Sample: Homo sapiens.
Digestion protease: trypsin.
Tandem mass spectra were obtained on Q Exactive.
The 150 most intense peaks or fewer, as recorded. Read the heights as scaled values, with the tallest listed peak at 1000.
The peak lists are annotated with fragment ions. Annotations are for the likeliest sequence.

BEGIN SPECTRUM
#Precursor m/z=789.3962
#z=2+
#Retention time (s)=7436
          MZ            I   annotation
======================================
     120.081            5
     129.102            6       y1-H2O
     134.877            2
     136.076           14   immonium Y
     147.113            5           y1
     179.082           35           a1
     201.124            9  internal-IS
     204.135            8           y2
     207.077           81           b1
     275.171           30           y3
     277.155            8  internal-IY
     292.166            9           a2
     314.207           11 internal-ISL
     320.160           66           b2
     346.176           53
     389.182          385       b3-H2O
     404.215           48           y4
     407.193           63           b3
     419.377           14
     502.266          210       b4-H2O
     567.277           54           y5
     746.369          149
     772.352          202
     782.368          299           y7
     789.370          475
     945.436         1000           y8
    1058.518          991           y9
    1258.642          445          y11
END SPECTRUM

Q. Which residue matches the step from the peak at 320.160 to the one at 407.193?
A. A difference of 87.033 is observed; it matches serine (S), residue mass 87.032.

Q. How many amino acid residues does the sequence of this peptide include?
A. It has 13 residues.

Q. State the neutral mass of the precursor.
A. The neutral mass is 1576.778 Da, from (m/z − 1.00728) × 2.

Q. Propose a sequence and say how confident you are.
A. [+43.0058]-YISLIYTNYEAGK [highly likely, 85%]

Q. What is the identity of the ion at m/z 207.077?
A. At m/z 207.077: b1, corresponding to the first residue (Y), charge 1+.